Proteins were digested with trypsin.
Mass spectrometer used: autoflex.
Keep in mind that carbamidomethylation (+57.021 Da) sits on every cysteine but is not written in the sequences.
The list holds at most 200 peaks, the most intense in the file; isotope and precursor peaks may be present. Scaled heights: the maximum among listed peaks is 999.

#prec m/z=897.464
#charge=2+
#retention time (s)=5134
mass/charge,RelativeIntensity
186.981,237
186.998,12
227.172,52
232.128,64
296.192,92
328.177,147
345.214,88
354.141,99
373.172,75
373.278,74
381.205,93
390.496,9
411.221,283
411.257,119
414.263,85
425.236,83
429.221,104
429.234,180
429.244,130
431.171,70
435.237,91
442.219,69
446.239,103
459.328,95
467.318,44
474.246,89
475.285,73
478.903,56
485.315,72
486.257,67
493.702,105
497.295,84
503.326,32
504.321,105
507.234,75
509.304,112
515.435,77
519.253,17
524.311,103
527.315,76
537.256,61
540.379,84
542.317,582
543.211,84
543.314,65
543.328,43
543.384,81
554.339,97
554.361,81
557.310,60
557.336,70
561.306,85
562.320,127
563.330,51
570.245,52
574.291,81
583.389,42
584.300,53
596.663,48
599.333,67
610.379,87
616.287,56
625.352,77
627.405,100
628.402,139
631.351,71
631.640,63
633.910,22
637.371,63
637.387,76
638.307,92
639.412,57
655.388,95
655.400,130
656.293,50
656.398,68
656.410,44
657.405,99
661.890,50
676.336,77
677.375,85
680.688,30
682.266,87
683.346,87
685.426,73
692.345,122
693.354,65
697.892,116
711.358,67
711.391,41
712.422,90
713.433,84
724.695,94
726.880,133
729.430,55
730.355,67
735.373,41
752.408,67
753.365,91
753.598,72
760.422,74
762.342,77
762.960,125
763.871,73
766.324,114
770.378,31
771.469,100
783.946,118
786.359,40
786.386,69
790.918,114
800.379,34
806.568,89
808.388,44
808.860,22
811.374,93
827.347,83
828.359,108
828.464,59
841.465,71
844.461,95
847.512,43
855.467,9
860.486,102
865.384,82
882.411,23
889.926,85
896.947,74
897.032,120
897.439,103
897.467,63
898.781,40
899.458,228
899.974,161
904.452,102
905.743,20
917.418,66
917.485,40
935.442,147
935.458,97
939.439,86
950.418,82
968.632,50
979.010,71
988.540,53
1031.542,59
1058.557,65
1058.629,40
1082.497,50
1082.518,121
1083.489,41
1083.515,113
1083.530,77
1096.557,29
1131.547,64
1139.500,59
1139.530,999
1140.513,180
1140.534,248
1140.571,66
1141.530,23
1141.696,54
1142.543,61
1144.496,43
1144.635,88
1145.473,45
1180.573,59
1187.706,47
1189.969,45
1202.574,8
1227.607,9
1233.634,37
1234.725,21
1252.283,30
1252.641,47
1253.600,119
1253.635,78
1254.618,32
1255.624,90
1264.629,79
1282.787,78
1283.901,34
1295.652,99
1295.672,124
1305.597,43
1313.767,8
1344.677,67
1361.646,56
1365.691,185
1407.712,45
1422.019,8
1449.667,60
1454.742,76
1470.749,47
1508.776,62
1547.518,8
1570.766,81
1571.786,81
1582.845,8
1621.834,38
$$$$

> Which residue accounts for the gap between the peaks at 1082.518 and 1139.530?
The difference is 57.012, which corresponds to glycine (G), residue mass 57.021.

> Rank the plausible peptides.
VDITLLGFENMSWIR - almost certain

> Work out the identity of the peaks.
y4 561.306
y5 +M 692.345
y7 +EN 935.442
y8 +F 1082.518
y9 +G 1139.530
y11 +LL 1365.691
y11^2 683.346
b4 429.234
b5 +L 542.317
b6 +L 655.400
b7 +G 712.422
b9 +FE 988.540
b11 +NM 1233.634
y7-18 917.418
b4-18 411.221
b5-18 524.311
b6-18 637.387
b8-18 841.465
a6 627.405
precursor^2 897.467
b6 isotope 656.398
y5 isotope 693.354
y8 isotope 1083.515
y8 isotope 1083.530
y9 isotope 1140.534
y9 2nd isotope 1141.530

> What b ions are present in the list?
b4, b5, b6, b7, b9 and b11.

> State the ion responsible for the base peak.
The annotation at m/z 1139.530 is y9, which stands for the last 9 residues (GFENMSWIR), charge 1+.

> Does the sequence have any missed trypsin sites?
No.